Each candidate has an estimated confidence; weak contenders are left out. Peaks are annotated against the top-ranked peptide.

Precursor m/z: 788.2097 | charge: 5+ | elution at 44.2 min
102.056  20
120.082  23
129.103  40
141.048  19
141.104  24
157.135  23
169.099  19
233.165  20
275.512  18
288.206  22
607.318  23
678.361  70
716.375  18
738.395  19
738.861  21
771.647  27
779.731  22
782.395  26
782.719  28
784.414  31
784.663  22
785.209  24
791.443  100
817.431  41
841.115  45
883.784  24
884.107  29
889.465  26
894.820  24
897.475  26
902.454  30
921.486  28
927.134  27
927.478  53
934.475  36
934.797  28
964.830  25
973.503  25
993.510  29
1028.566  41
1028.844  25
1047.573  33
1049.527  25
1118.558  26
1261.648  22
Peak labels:
m/z 716.38: y5
m/z 902.45: y7
m/z 738.86: y12^2
m/z 883.78: y23^3
m/z 993.51: y26^3
m/z 1049.53: y28^3
m/z 607.32: b6
m/z 678.36: b7
m/z 791.44: b8
m/z 1028.57: b11-H2O
m/z 157.14: a2
m/z 102.06: imm(E)
Top hit: LAHGIDALPASLEEALTELSKDSVM[Oxidation]KDALGEHIYQR (60%); alternatively something else (40%)

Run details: Organism: Acididesulfobacillus acetoxydans. Proteolysis was carried out with trypsin. Tandem mass spectra were obtained on Orbitrap Exploris 480 by means of HCD fragmentation.